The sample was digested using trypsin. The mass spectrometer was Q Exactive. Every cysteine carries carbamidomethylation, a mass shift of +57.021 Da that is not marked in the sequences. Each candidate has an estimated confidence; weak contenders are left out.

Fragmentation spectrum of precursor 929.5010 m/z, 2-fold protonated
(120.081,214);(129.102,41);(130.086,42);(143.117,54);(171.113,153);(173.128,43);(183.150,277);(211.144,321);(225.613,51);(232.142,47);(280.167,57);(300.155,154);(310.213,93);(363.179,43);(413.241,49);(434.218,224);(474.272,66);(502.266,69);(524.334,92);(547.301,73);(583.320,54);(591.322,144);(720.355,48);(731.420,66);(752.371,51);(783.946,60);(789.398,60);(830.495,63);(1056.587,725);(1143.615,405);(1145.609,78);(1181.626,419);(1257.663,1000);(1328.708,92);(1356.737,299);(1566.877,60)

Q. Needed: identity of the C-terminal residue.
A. That is arginine (R).

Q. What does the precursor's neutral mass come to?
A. 1856.987 Da; that is (m/z − 1.00728) times 2.

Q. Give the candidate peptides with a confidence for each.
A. FGSPLVNSPEVAIIAMGR (confident)

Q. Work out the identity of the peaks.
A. 120.081 (imm. F); 143.117 (VA-CO internal); 171.113 (VA internal); 183.150 (PL-CO internal); 211.144 (PL internal); 232.142 (y2); 300.155 (EVA internal); 310.213 (PLV internal); 363.179 (y3); 413.241 (EVAI internal); 434.218 (y4); 474.272 (a5); 502.266 (b5); 547.301 (y5); 583.320 (b6-H2O); 731.420 (y7); 783.946 (y15^2); 830.495 (y8); 1056.587 (y10); 1143.615 (y11); 1257.663 (y12); 1356.737 (y13); 1566.877 (y15)

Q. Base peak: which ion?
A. m/z 1257.663: y12, the last 12 residues (NSPEVAIIAMGR), charge 1+.